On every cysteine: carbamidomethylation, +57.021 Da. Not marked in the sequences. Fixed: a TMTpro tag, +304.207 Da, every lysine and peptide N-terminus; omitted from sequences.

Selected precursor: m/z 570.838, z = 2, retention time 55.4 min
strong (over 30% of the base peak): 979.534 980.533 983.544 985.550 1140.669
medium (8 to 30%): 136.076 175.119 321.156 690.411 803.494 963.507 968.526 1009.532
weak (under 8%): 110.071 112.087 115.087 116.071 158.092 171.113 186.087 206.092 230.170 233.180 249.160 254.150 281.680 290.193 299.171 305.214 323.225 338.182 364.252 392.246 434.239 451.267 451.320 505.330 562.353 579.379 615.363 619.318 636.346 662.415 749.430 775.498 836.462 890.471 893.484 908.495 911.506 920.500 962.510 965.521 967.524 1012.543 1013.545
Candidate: SLGQIYR
Confidence: favoured
Other possibilities: SLGQLYR - outside chance
Observed mass: 1139.661 Da
Fragment ions for the leading candidate: 175.119 y1, 338.182 y2, 451.267 y3, 636.346 y5, 749.430 y6, 392.246 b1, 505.330 b2, 562.353 b3, 690.411 b4, 803.494 b5, 158.092 y1-NH3, 321.156 y2-NH3, 434.239 y3-NH3, 619.318 y5-NH3, 364.252 a1, 662.415 a4, 775.498 a5, 1140.669 p, 112.087 immonium R-NH3, 136.076 immonium Y, 305.214 whole tag

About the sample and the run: Organism: Rattus norvegicus. Sample details: material: hippocampus; time: young adult (8 weeks old at start); tmt mix: ethanol gavage and water gavage rats; fraction: 8. Proteins were digested with trypsin. Tandem mass spectra were obtained on Q Exactive HF.